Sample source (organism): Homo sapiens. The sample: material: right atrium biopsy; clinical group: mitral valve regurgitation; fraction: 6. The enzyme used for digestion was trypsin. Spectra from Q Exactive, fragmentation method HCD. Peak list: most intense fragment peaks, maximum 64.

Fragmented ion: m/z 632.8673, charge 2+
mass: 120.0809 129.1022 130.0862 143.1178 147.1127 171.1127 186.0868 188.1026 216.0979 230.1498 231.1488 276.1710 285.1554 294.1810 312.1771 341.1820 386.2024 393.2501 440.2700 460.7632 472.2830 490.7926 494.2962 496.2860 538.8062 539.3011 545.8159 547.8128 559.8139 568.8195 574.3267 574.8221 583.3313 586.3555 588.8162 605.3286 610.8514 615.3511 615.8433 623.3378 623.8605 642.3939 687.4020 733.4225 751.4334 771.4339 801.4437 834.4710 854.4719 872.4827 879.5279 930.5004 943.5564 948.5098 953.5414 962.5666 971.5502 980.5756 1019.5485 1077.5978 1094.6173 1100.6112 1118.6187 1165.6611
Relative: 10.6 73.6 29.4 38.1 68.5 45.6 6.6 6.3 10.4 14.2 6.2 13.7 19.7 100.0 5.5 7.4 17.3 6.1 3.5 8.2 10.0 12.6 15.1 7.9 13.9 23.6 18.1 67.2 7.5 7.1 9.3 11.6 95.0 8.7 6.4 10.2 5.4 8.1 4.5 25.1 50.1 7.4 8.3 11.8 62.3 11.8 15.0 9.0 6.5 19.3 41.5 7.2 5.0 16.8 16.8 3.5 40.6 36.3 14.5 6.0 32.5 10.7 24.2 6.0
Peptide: VANTKKETVFK (99%)
Modifications: none
Formula: C57H97N15O17
Precursor mass error: +1.1 ppm
Bonds covered: 10 of 10
Source protein: Myomesin-2 (MYOM2, P54296)
Taxon: Homo sapiens
Precursor neutral mass: 1263.720 Da
Order not shown by the fragments: none
Fragment ions: 120.0809 is imm F, 129.1022 is y1-18, 130.0862 is y1-17, 143.1178 is a2, 147.1127 is y1, 171.1127 is b2, 186.0868 is AN internal, 188.1026 is NT-28 internal, 216.0979 is NT internal, 230.1498 is TK internal, 276.1710 is y2-18, 285.1554 is b3, 294.1810 is y2, 312.1771 is y5^2, 386.2024 is b4, 393.2501 is y3, 440.2700 is y7^2, 490.7926 is y8^2, 494.2962 is y4, 496.2860 is b5-18, 538.8062 is y9-18^2, 539.3011 is y9-17^2, 547.8128 is y9^2, 559.8139 is b10^2, 574.3267 is y10-18^2, 574.8221 is y10-17^2, 583.3313 is y10^2, 605.3286 is y5-18, 623.3378 is y5, 623.8605 is parent-18^2, 642.3939 is b6, 733.4225 is y6-18, 751.4334 is y6, 771.4339 is b7, 854.4719 is b8-18, 872.4827 is b8, 879.5279 is y7, 943.5564 is a9, 953.5414 is b9-18, 962.5666 is y8-18, 971.5502 is b9, 980.5756 is y8, 1077.5978 is y9-17, 1094.6173 is y9, 1100.6112 is b10-18, 1118.6187 is b10, 1165.6611 is y10